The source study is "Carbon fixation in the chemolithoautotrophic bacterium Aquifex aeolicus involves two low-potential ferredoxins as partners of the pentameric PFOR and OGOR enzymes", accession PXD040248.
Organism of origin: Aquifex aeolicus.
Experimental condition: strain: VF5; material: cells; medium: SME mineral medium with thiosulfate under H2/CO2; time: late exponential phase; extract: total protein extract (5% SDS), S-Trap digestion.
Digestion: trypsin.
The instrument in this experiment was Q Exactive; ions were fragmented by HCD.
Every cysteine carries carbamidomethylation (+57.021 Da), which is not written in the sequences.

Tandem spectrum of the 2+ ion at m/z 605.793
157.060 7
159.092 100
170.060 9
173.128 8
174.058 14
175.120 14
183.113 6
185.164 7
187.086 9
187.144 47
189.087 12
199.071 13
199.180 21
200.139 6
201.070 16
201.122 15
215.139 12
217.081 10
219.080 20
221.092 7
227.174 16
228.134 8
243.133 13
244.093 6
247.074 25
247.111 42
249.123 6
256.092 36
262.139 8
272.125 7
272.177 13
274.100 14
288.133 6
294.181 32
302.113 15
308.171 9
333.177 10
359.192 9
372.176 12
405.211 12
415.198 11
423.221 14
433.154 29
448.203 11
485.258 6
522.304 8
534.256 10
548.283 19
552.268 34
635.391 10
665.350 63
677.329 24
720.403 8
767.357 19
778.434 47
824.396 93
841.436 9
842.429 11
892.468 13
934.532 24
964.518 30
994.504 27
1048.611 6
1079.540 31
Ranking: {"DTGIFEMLER": 0.99}
Monoisotopic mass: 1209.5700 Da
Cleavages seen: 6 of 9
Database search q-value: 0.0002
Species: Aquifex aeolicus
Neutral mass: 1209.571 Da
Fragment ions: y1 at 175.120, y4 at 548.283, y5 at 677.329, y6 at 824.396, y8 at 994.504, b2 at 217.081, b3 at 274.100, b5 at 534.256, b2-H2O at 199.071, b3-H2O at 256.092, a2 at 189.087